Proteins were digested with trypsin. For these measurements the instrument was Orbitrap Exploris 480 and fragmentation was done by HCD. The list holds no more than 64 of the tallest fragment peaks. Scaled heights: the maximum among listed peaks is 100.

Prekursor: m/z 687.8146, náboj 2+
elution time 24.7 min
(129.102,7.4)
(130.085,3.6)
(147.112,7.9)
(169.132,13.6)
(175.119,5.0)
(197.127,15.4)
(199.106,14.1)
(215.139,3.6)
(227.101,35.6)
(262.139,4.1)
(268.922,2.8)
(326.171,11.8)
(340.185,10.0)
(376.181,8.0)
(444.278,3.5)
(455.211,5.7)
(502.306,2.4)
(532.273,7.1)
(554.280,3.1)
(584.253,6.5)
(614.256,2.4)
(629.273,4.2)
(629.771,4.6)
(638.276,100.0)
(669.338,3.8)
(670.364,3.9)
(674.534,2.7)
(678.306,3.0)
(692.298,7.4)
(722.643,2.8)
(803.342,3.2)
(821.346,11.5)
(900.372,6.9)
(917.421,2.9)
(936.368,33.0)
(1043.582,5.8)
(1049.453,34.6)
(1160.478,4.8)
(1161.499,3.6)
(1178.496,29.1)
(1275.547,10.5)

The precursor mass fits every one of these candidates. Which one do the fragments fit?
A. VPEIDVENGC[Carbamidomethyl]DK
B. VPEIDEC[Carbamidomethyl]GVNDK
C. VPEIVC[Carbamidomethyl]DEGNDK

B = VPEIDEC[Carbamidomethyl]GVNDK. The b and y ions that match come to 11 for A, 15 for B and 10 for C.

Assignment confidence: 99%
Peak assignments:
m/z 129.10: y1-18
m/z 130.09: y1-17
m/z 147.11: y1
m/z 169.13: a2
m/z 197.13: b2
m/z 199.11: int. PE-28
m/z 227.10: int. PE
m/z 262.14: y2
m/z 326.17: b3
m/z 340.19: int. PEI
m/z 376.18: y3
m/z 455.21: int. PEID
m/z 532.27: y5
m/z 554.28: b5
m/z 584.25: int. PEIDE
m/z 629.27: y11-18(2+)
m/z 629.77: y11-18(2+) 13C
m/z 638.28: y11(2+)
m/z 692.30: y6
m/z 821.35: y7
m/z 900.37: b8
m/z 936.37: y8
m/z 1049.45: y9
m/z 1160.48: y10-18
m/z 1178.50: y10
m/z 1275.55: y11